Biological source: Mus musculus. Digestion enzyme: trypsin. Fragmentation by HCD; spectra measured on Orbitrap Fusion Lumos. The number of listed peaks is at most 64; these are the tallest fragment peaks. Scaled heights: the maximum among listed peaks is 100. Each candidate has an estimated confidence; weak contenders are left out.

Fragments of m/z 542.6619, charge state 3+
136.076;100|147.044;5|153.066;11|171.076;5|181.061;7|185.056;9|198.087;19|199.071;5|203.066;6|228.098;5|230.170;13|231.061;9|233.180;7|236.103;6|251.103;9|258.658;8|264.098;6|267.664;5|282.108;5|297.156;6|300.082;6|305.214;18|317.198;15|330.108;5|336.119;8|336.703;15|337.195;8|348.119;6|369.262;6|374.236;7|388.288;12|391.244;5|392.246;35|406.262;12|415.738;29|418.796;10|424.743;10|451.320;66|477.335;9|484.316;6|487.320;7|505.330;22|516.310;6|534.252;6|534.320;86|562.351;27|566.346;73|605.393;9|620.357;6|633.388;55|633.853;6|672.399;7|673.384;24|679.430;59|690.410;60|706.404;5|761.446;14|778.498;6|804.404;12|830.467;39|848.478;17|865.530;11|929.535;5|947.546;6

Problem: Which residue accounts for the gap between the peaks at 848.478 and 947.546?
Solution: The two peaks differ by 99.068; this matches valine (V), residue mass 99.068.

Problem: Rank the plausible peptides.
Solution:
* (tmtpro)-TQVQSVIDK(tmtpro) 99%

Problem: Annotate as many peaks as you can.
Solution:
ion	m/z
whole tag	305.214
b1	406.262
y1	451.320
b2-H2O	516.310
b2	534.320
y2	566.346
a3	605.393
b3	633.388
y3	679.430
b4	761.446
y4	778.498
b5-H2O	830.467
b5	848.478
y5	865.530
b6-H2O	929.535
b6	947.546

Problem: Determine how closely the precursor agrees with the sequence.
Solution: -0.4 ppm, based on a calculated m/z of 542.6621.

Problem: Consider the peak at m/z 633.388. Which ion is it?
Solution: The peak at m/z 633.388 belongs to b3, i.e. the first 3 residues (TQV), charge 1+.

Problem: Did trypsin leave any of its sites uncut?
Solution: No missed sites.

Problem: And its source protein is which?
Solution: Apolipoprotein A-I (Apoa1, Q00623), residues 248 to 256.